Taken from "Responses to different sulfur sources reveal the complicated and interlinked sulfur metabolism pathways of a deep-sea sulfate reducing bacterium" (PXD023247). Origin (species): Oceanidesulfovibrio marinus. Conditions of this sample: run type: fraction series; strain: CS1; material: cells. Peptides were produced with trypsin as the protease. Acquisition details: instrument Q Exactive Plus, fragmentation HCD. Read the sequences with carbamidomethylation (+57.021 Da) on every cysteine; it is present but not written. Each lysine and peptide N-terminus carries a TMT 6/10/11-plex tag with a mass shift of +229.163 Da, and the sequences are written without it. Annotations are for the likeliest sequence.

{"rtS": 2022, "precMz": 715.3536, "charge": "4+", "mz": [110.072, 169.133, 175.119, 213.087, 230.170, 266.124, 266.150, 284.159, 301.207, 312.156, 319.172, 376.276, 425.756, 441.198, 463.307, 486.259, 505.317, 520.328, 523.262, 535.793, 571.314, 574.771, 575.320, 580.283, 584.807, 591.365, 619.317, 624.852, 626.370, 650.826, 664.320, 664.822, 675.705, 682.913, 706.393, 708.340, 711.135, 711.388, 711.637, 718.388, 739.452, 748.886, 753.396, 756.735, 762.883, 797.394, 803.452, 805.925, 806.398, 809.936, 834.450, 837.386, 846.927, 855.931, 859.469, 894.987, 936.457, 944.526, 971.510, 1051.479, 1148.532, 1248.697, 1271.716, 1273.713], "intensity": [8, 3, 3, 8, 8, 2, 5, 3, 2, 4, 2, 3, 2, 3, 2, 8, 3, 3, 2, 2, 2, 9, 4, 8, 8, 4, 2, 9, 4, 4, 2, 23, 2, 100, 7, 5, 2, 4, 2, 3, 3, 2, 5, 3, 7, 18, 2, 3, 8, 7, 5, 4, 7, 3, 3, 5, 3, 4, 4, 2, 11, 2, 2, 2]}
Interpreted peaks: y1 (175.12); intact tag (230.17); PVS-H2O internal (266.15); PVS internal (284.16); VPD internal (312.16); y3 (319.17); PDVE internal (441.20); y5 (523.26); y11²⁺ (574.77); y6 (580.28); b5²⁺ (584.81); b6²⁺ (664.82); y7 (708.34); b8²⁺ (762.88); b9-H2O²⁺ (797.39); b9²⁺ (806.40); y8 (837.39); b10-H2O²⁺ (846.93); b10²⁺ (855.93); b3-NH3 (859.47); y9 (936.46); y10 (1051.48); y11 (1148.53)
Putative IDs:
#1 KCEYECPVSVPDVEQGGFSGR: 99%
Elemental formula: C117[13C]8H194N30[15N]2O40S2
Monoisotopic mass: 2857.3781 Da
Precursor error: +2.5 ppm
Explained intensity: 37%
Bonds covered: 13 of 20
Source protein: CoB--CoM heterodisulfide reductase iron-sulfur subunit A family protein (DQK91_16370, A0A6P1ZHA7)
Observed mass: 2857.385 Da
Order taken from the database: K1-E5, P7-V8, G17-F18, S19-G20